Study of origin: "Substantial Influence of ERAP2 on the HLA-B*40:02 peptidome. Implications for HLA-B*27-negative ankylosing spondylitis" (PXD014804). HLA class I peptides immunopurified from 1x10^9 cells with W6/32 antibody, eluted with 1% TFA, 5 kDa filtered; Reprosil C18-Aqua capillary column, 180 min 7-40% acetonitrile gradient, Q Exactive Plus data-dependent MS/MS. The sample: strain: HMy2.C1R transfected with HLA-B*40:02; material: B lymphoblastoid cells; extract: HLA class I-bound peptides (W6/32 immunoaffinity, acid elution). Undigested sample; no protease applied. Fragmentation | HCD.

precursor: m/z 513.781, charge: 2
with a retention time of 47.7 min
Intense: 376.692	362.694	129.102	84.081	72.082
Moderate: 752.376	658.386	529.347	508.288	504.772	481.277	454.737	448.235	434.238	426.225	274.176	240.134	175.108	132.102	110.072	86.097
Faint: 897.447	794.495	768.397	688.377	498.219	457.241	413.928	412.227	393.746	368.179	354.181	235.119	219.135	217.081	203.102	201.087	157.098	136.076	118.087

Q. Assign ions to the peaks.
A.
y1 +L: 132.102
y5: 529.347
y6 +E: 658.386
y7^2+ +K: 393.746
b4: 498.219
b8^2+: 448.235
b6-H2O^2+: 354.181
parent-H2O^2+: 504.772
Imm-V: 72.082
Imm-K-NH3: 84.081
Imm-L/I: 86.097

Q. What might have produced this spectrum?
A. (-17.03)-QEKEARAVL (0.99)
Probable second peptide in the scan: KEM(+15.99)LPHVGV/2 at m/z 513.28, with y1 118.087, y2 175.108, y3 274.176, y5 508.288, b6 752.376, y8 897.447